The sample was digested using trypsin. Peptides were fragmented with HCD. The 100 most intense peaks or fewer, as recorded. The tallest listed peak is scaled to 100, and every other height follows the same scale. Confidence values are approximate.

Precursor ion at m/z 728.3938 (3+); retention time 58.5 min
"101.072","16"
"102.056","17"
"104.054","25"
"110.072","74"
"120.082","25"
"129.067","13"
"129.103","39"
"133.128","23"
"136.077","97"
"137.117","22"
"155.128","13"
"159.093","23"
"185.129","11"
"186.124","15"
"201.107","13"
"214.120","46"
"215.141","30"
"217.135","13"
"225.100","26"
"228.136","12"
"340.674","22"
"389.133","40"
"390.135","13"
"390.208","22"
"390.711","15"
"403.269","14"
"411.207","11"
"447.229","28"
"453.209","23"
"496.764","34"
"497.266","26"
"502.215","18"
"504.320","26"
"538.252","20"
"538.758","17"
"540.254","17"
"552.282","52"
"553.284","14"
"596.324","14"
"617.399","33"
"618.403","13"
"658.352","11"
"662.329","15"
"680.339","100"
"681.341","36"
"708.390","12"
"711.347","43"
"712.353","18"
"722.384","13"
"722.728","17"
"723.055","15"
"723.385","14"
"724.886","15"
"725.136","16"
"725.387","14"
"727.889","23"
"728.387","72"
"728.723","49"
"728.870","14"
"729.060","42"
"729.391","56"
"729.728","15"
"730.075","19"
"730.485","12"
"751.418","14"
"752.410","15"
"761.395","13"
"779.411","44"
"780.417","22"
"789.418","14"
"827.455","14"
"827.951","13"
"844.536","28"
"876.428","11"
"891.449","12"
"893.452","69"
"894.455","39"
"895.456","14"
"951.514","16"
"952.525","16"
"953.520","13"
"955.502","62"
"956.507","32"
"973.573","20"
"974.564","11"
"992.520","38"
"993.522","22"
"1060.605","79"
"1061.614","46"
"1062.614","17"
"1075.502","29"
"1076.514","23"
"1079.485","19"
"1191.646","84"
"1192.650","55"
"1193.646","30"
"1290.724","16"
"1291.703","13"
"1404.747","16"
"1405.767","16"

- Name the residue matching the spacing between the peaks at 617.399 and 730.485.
  The difference is 113.086, which corresponds to leucine or isoleucine (L/I), residue mass 113.084.

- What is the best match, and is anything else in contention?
  HSVEVQVNVMSENILTGAKK
Reliability: 99%

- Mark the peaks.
  y4: 403.269
y5: 504.320
y6: 617.399
y7: 730.485
y8: 844.536
y9: 973.573
y10: 1060.605
y11: 1191.646
y11^2: 596.324
y12: 1290.724
y13: 1404.747
y14^2: 752.410
b2: 225.100
b4: 453.209
b5: 552.282
b6: 680.339
b6^2: 340.674
b7: 779.411
b7^2: 390.208
b8: 893.452
b8^2: 447.229
b9: 992.520
b9^2: 496.764
y1-H2O: 129.103
b6-H2O: 662.329
b7-H2O: 761.395
b8-NH3: 876.428
a7: 751.418
p-H2O^3: 722.384
p^3: 728.387
internal-GA: 129.067
internal-VN-CO: 186.124
internal-VN: 214.120
internal-LT: 215.141
internal-VQ: 228.136
imm(Q): 101.072
imm(E): 102.056
imm(M): 104.054
imm(H): 110.072
b7^2 M+1: 390.711
b9^2 M+1: 497.266
b5 M+1: 553.284
y6 M+1: 618.403
b6 M+1: 681.341
p^3 M+1: 728.723
p^3 M+2: 729.060
p^3 M+3: 729.391
b7 M+1: 780.417
b8 M+1: 894.455
b8 M+2: 895.456
b9 M+1: 993.522
y10 M+1: 1061.614
y10 M+2: 1062.614
y11 M+1: 1192.650
y11 M+2: 1193.646

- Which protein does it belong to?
  Cytosolic acyl coenzyme A thioester hydrolase (ACOT7, O00154), residues 134 to 153.